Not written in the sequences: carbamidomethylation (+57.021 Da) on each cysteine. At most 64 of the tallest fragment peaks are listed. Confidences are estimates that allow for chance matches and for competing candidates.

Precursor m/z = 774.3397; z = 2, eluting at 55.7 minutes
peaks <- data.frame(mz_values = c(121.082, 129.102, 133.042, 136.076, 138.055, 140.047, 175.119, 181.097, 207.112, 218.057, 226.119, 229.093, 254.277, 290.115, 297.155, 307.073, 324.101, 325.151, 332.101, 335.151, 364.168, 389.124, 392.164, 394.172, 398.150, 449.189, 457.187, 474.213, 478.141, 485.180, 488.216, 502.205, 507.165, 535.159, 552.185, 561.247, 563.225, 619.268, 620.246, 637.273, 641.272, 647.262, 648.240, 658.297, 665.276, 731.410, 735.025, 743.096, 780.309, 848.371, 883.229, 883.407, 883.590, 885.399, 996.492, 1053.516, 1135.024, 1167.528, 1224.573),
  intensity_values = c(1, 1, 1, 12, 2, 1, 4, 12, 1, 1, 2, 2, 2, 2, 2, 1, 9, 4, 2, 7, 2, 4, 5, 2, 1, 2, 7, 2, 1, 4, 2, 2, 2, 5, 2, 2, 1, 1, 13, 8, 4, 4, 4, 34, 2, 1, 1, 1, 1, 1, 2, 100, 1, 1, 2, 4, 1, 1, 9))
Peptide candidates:
  YCGNGIPQPPECR (confidence 99%)
Modified residues: only the fixed ones
Formula: C64H98N20O21S2
Mass error: -0.5 ppm
Neutral mass: 1546.665 Da
Order taken from the database: Y1-C2, G3-N4, P7-Q8, P10-E11
Peaks accounted for:
ion	m/z
y7	883.407
y5	658.297
immonium Y	136.076
b2	324.101
y11	1224.573
a6	637.273
y2	335.151
b5-NH3	535.159
y5-NH3	641.272
internal CGNG	389.124
y9	1053.516
y1	175.119
b6-H2O	647.262
b6-NH3	648.240
internal PQ	226.119
b6	665.276
b5	552.185
internal CGN	332.101
y4	561.247
y8	996.492
internal GNG	229.093
immonium C(cam)	133.042
b4-NH3	478.141
internal CG	218.057

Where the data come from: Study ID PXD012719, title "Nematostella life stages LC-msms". Sample: Nematostella vectensis. Digested with trypsin. Setup: Q Exactive, HCD.